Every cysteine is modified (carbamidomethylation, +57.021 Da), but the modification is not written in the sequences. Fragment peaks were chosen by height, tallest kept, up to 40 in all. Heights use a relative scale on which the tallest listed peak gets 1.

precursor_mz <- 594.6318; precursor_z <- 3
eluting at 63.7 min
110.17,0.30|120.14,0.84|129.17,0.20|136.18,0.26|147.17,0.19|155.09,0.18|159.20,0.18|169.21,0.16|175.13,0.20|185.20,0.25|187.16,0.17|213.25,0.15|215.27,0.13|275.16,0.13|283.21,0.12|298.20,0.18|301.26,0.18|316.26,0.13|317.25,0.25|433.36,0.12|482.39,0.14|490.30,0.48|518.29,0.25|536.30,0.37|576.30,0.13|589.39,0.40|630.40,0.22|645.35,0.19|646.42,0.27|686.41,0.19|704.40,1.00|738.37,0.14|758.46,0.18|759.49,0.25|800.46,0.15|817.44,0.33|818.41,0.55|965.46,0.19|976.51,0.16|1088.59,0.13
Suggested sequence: (+42.01)-LHGGEPANFLDVGGGATK
Probability correct: 0.85
PTMs: acetylation on the N-terminus
Chemical formula: C78H120N22O26
Monoisotopic mass: 1780.8744 Da
Matched intensity: 61%
Cleavages seen: 7 of 17
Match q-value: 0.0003
Neutral mass: 1780.874 Da
Peaks accounted for: 110.17 is imm(H), 120.14 is imm(F), 129.17 is y1-H2O, 147.17 is y1, 275.16 is b2-H2O, 301.26 is y3-H2O, 317.25 is b6++, 433.36 is y5, 490.30 is y6, 518.29 is b5-H2O, 536.30 is b5, 589.39 is y7, 686.41 is y8-H2O or b7-H2O, 704.40 is y8 or b7, 800.46 is y9-NH3 or b8-H2O, 817.44 is y9, 818.41 is b8 or b17++, 965.46 is b9

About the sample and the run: Sample organism: Salmonella phage SPN3US. Recorded for this sample: material: cells; medium: M9CA medium with glucose. The protein sample was treated with trypsin for digestion. Data acquired on Orbitrap Fusion Lumos. MS2 resolution: low (0.5 m/z tolerance).